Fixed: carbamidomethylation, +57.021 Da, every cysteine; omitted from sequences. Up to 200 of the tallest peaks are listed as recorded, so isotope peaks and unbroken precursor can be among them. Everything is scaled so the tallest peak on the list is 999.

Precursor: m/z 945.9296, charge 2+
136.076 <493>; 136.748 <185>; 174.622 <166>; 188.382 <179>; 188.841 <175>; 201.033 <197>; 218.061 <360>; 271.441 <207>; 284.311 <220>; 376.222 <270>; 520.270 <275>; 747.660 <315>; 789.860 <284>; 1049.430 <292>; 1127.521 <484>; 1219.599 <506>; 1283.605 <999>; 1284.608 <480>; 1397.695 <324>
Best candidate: GCYNLGVM[+15.9949]QYNAQGTAK (0.90)
Molecular formula: C79H123N23O27S2; Precursor mass error: +2.4 ppm; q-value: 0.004; Protein match: Beta-lactamase HcpA (hcpA, O25001); Protein positions: 203-219; Protein's organism: Helicobacter pylori; Precursor neutral mass: 1889.845 Da; Order not fixed by the main ion series: G1-C2, Y3-L5, G6-V7, M8-Q13, G14-K17
Assignments: 136.076 imm Y, 218.061 b2, 376.222 y4, 1127.521 y10, 1219.599 y12-CH4SO, 1283.605 y12, 1284.608 y12 M+1

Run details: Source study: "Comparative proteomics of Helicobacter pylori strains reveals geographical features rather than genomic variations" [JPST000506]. Sample conditions: organism: Helicobacter pylori. Peptides were generated by digestion with trypsin.